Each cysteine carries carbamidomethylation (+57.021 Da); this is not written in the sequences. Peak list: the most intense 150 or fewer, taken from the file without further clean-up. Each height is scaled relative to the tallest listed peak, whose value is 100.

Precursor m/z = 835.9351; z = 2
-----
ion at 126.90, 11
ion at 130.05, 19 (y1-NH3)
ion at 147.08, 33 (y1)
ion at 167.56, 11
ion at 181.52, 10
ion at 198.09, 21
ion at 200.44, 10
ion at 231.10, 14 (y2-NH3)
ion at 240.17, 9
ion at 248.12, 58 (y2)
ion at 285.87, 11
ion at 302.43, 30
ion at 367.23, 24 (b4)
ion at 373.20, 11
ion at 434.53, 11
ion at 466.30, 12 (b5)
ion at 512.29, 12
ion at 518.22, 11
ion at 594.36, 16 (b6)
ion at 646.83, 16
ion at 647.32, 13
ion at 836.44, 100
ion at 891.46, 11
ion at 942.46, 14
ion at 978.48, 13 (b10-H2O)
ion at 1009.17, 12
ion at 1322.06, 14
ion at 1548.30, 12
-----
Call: VPVAVQGEDTVQSLTQ (0.90)
PTMs: none
Chemical formula: C71H119N19O27
Precursor error: +2.0 ppm
Share of listed intensity explained: 35%
Backbone bonds with an ion: 5 of 15
From protein: Complement C3 (C3, P01024)
Species: Homo sapiens
Neutral mass: 1669.856 Da
Stretches of unproven order: V1-A4, G7-L14

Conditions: The sample was sourced from Homo sapiens. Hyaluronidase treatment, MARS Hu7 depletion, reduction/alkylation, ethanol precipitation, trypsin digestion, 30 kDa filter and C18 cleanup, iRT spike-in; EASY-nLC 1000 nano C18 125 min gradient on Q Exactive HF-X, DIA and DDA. The sample: material: synovial fluid; clinical group: knee osteoarthritis. Protein cleavage by trypsin. Fragmentation was carried out by HCD, with Q Exactive HF-X as the instrument.